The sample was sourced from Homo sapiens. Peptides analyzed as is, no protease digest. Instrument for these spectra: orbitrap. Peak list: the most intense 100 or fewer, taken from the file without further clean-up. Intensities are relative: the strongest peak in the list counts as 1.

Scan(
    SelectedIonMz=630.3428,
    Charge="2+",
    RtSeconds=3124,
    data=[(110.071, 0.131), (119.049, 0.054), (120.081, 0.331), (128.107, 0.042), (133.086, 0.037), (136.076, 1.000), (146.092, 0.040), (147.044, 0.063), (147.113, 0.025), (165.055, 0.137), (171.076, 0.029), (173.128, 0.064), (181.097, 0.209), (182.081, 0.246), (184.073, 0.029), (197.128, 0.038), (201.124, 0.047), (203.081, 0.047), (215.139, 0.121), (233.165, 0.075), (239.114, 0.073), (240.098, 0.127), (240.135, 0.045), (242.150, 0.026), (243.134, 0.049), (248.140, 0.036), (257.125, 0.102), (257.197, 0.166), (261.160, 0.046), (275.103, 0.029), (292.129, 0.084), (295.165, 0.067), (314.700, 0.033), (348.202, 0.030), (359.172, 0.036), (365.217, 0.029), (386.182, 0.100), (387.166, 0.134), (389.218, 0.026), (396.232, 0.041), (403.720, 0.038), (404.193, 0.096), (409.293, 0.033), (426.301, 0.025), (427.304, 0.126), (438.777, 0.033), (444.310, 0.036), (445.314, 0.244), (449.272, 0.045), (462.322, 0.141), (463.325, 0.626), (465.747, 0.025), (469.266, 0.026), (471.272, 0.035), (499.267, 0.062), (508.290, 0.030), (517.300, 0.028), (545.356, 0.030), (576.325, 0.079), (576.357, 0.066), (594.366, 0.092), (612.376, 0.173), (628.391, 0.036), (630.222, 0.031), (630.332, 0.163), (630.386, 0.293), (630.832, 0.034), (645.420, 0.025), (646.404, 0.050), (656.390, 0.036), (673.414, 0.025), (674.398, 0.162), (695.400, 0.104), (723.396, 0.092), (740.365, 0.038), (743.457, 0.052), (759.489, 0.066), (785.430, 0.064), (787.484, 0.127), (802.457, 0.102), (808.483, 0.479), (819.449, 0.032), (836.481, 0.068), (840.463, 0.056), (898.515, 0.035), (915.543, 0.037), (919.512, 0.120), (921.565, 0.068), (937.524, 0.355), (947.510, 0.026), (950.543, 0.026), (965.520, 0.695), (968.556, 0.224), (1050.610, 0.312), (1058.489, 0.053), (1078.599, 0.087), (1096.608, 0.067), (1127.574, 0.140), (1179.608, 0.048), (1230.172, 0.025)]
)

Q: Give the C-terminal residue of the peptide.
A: Y = tyrosine.

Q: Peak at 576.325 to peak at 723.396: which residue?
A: The peaks are 147.071 apart, matching phenylalanine (F) with residue mass 147.068.

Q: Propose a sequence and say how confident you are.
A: YQKRFIELY 0.99

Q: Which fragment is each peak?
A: 182.081 [y1 +Y]; 295.165 [y2 +L]; 840.463 [y6]; 968.556 [y7 +K]; 1096.608 [y8 +Q]; 292.129 [b2 +YQ]; 576.325 [b4 +KR]; 723.396 [b5 +F]; 836.481 [b6 +I]; 965.520 [b7 +E]; 1078.599 [b8 +L]; 950.543 [y7-H2O]; 275.103 [b2-NH3]; 819.449 [b6-NH3]; 947.510 [b7-H2O]; 695.400 [a5]; 808.483 [a6]; 937.524 [a7]; 1050.610 [a8]; 545.356 [internal KRFI]; 120.081 [F immonium]; 136.076 [Y immonium]

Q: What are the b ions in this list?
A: b2, b4, b5, b6, b7 and b8.

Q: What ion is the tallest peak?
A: Identity of m/z 136.076: Y immonium - the immonium ion of tyrosine.

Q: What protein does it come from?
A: Coiled-coil domain-containing protein 93 (CCDC93, Q567U6), residues 497 to 505.

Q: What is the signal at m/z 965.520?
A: The peak at m/z 965.520 belongs to b7, i.e. the first 7 residues (YQKRFIE), charge 1+.